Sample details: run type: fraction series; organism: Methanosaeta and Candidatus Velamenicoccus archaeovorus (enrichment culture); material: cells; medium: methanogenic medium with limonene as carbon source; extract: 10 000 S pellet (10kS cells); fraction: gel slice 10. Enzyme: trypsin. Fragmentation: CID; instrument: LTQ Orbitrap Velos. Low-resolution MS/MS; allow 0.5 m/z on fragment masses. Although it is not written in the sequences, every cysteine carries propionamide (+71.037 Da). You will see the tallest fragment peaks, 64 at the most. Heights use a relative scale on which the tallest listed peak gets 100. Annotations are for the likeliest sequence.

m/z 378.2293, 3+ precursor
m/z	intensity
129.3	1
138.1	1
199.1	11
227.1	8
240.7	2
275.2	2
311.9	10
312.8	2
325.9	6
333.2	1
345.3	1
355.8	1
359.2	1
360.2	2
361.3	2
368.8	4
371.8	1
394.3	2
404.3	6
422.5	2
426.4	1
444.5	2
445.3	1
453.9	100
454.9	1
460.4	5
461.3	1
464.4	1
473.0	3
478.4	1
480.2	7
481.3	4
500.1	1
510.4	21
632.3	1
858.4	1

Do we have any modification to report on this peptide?
No reportable modification.

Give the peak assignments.
ion	m/z
a2	199.1
b2	227.1
b3	325.9
y7²⁺	404.3
y8²⁺	453.9
b4	473.0
y9²⁺	510.4

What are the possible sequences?
LLVFAQADKK
P(correct): 99%

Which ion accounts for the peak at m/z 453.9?
The peak at m/z 453.9 belongs to y8²⁺, i.e. the last 8 residues (VFAQADKK), charge 2+.

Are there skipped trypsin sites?
Missed cleavages: 1; C-terminal to K9.

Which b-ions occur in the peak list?
b2, b3 and b4.

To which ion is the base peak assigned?
It is y8²⁺ at m/z 453.9: the last 8 residues (VFAQADKK), charge 2+.